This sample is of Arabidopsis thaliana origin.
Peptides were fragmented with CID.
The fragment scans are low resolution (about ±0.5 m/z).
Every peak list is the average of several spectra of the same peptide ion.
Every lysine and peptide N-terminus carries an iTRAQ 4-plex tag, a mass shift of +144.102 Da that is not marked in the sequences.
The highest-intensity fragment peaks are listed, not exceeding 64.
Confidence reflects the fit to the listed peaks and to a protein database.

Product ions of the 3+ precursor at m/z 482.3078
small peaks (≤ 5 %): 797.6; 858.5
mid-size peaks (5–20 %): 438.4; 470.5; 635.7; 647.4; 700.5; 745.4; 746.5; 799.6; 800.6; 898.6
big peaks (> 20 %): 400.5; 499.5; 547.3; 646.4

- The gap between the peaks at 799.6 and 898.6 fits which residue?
  Delta = 99.0; match: valine (V) (residue mass 99.1).

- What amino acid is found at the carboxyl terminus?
  R, arginine.

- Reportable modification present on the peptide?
  No modification to report.

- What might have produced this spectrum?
  1. KVALVVVTGDR (99%)

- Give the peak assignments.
  m/z 400.5: b5++
m/z 499.5: b7++
m/z 547.3: y5
m/z 635.7: b10++
m/z 646.4: y6
m/z 647.4: y6 iso1
m/z 700.5: b4
m/z 745.4: y7
m/z 746.5: y7 iso1
m/z 799.6: b5
m/z 800.6: b5 iso1
m/z 858.5: y8
m/z 898.6: b6

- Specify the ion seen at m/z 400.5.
  Ion: b5++. m/z: 400.5. Corresponds to the first 5 residues (KVALV), charge 2+.

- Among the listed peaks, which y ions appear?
  y5, y6, y7 and y8.

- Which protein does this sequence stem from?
  ATP synthase gamma chain 1, chloroplastic (ATPC1, Q01908), residues 126 to 136.